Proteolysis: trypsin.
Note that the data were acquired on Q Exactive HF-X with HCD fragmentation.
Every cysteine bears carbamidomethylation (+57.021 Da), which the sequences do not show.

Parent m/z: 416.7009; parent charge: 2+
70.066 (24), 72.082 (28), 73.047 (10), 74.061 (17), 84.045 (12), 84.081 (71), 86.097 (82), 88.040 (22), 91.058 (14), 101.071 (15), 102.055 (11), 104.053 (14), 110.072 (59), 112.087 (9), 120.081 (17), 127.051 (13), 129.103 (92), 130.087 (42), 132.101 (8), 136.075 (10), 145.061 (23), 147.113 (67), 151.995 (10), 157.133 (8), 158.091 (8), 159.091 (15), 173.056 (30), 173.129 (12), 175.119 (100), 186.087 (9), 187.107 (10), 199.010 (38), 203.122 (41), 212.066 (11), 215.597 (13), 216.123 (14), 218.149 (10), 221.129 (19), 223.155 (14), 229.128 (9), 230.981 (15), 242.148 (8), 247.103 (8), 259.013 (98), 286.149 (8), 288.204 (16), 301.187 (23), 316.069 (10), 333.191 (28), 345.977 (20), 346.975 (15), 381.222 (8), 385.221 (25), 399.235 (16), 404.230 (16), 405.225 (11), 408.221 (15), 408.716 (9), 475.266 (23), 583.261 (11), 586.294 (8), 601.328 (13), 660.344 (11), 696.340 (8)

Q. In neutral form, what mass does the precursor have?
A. Applying (m/z − 1.00728) × 2 yields 831.387 Da.

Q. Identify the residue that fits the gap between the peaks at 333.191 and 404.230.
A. The observed gap, 71.039, agrees with the residue mass of alanine (A), 71.037.

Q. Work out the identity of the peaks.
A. {"y(1) +K": 147.113, "y(2) +W": 333.191, "y(3) +A": 404.230, "y(4) +A": 475.266, "y(6) +GQ": 660.344, "b(2) +DG": 173.056, "y(1)-H2O": 129.103, "y(1)-NH3": 130.087, "y(5)-NH3": 586.294, "b(3)-H2O": 212.066, "a(1)": 88.040, "a(2)": 145.061, "immonium Q-NH3": 84.045, "immonium K-NH3": 84.081, "immonium Q": 101.071, "immonium W": 159.091}

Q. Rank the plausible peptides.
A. DGGQAAWK
Confidence in the match: firm

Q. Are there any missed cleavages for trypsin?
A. None present.